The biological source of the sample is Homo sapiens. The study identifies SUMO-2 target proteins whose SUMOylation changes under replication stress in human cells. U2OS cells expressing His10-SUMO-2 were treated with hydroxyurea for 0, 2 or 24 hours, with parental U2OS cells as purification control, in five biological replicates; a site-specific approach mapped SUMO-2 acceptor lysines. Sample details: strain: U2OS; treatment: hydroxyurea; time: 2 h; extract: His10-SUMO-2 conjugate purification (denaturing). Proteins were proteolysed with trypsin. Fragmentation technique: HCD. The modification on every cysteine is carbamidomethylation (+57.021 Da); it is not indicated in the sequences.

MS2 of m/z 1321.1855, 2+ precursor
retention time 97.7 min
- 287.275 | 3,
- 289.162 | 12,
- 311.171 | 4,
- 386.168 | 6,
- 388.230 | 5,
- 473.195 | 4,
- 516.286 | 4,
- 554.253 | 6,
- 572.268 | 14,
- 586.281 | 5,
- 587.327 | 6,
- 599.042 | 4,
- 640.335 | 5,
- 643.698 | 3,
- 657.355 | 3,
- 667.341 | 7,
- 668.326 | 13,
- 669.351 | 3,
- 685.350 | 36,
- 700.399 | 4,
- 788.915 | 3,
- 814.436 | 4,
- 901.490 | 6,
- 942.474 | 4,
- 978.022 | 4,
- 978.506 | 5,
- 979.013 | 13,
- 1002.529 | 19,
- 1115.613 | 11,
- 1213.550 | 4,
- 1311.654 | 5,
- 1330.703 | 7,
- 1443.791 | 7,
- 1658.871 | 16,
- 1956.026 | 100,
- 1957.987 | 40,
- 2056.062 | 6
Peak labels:
| m/z | ion |
|---|---|
| 289.162 | y2 |
| 388.230 | y3 |
| 516.286 | y4 |
| 587.327 | y5 |
| 700.399 | y6 |
| 901.490 | y8 |
| 1002.529 | y9 |
| 1115.613 | y10 |
| 1330.703 | y12 |
| 1443.791 | y13 |
| 1658.871 | y15 |
| 1956.026 | y18 |
| 978.506 | y18^2 |
| 586.281 | b5 |
| 685.350 | b6 |
| 311.171 | b3-H2O |
| 667.341 | b6-H2O |
| 668.326 | b6-NH3 |
| 657.355 | a6 |
| 1311.654 | precursor-H2O^2 |
| 386.168 | internal-QEQ |
| 473.195 | internal-SQEQ |
| 979.013 | y18^2 13C |
Rank 1: ISQEQVPEASQLSQLTSNLAQVNR isolated at M+1 (confidence 90%)
Elemental formula: C110H186N34O41
Calculated monoisotopic mass: 2639.3515 Da
Bond coverage: 13 of 23
Residues whose order the peaks leave open: I1-Q5, P7-A9, S10-Q11, S13-Q14, S17-N18, N23-R24